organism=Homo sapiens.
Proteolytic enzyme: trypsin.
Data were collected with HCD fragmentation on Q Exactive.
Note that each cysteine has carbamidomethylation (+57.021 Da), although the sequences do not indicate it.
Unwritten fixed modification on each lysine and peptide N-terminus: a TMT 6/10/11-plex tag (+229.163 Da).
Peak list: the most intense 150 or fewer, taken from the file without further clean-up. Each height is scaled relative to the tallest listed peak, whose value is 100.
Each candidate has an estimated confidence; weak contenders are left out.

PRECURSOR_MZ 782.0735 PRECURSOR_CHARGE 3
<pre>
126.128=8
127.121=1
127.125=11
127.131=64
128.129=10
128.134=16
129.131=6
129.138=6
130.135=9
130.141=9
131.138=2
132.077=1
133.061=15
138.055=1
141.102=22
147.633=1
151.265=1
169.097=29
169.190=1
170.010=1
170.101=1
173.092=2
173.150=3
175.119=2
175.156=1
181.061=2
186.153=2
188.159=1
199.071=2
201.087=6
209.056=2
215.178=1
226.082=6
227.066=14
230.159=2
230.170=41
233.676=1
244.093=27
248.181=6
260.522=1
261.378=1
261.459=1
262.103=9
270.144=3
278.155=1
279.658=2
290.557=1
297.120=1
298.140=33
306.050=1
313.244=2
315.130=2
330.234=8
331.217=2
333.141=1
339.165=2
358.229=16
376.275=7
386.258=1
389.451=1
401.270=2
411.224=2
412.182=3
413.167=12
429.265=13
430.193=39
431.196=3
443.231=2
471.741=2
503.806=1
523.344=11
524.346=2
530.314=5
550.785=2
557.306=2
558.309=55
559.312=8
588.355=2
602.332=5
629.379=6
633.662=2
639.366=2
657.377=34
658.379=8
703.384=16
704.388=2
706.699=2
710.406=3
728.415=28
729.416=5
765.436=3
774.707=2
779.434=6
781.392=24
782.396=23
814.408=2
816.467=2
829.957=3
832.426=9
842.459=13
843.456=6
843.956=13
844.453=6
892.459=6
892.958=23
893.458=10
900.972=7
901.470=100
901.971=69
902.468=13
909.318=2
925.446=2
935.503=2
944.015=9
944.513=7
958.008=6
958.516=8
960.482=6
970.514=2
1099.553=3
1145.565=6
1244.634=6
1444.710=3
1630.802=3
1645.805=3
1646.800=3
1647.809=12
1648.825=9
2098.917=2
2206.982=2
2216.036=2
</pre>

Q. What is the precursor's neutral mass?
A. In daltons, 2343.199, from (m/z − 1.00728) × 3.

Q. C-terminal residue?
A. It is asparagine (N).

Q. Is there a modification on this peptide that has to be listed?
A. No reportable modification.

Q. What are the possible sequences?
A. QAEVANQETKEDLPAEN
Estimated confidence: 0.99

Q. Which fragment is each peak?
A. 133.061: y1, 262.103: y2, 333.141: y3, 430.193: y4, 358.229: b1, 429.265: b2, 558.309: b3, 657.377: b4, 728.415: b5, 842.459: b6, 970.514: b7, 1099.553: b8, 779.434: b10^2+, 843.956: b11^2+, 901.470: b12^2+, 958.008: b13^2+, 244.093: y2-H2O, 315.130: y3-H2O, 412.182: y4-H2O, 413.167: y4-NH3, 639.366: b4-H2O, 710.406: b5-H2O, 892.459: b12-H2O^2+, 892.958: b12-NH3^2+, 330.234: a1, 401.270: a2, 530.314: a3, 629.379: a4, 141.102: PA-CO internal, 169.097: PA internal, 173.092: AE-CO internal, 201.087: AE internal, 298.140: PAE internal, 411.224: LPAE internal, 588.355: ETK internal, 602.332: KED internal, 703.384: TKED internal, 230.170: cleaved tag, 126.128: reporter ion, 127.121: reporter ion, 127.125: reporter ion, 127.131: reporter ion, 128.129: reporter ion, 128.134: reporter ion, 129.131: reporter ion, 129.138: reporter ion, 130.135: reporter ion, 130.141: reporter ion, 131.138: reporter ion, 170.101: PA internal isotope, 431.196: y4 isotope, 559.312: b3 isotope, 658.379: b4 isotope, 704.388: TKED internal isotope, 729.416: b5 isotope, 843.456: b6 isotope, 844.453: b11^2+ isotope, 893.458: b12-NH3^2+ isotope, 901.971: b12^2+ isotope, 902.468: b12^2+ 2nd isotope, 958.516: b13^2+ isotope

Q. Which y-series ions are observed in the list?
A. y1, y2, y3 and y4.

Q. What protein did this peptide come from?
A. Non-histone chromosomal protein HMG-14 (HMGN1, P05114), residues 62 to 78.